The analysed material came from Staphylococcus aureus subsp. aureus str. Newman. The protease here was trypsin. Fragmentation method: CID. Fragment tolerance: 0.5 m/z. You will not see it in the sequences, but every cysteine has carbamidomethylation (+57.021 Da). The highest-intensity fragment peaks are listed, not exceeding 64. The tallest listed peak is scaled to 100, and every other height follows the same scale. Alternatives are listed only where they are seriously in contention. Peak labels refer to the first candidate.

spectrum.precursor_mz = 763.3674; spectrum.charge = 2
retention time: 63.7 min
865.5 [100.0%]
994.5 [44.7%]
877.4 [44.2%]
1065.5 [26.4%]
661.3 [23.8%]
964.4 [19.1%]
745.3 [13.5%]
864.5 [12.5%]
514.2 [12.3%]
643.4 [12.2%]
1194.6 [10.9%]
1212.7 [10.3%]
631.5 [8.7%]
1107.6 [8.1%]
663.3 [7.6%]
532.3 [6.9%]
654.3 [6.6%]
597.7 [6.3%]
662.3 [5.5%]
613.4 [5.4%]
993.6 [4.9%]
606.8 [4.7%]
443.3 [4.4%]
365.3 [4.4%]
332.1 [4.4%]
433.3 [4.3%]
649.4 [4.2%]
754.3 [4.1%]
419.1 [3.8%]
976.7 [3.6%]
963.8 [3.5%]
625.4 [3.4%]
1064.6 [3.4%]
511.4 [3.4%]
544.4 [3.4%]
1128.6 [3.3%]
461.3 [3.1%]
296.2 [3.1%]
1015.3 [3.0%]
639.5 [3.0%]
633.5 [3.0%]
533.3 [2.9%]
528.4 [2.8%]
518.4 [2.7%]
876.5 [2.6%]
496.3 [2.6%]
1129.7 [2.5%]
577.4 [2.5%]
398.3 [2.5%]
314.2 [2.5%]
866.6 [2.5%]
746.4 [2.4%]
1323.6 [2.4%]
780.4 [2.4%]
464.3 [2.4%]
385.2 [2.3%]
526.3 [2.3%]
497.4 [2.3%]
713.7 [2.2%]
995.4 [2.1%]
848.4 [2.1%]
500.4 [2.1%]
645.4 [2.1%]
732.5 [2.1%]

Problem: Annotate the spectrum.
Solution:
y3 +NEK[+8.0142]	398.3
y4 +L	511.4
y5 +Q	639.5
y7 +PE	865.5
y7^2+	433.3
y8 +E	994.5
y9 +L	1107.6
y10 +S	1194.6
y11 +E	1323.6
b3 +MAE	332.1
b4 +S	419.1
b5 +L	532.3
b6 +E	661.3
b10	1128.6
y7-NH3	848.4
b3-H2O	314.2
b5-H2O	514.2
b6-H2O	643.4
b5 13C	533.3
y7 13C	866.6
y8 13C	995.4
b10 13C	1129.7

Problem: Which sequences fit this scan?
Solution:
1. MAESLEPEQLNEK[+8.0142] 0.99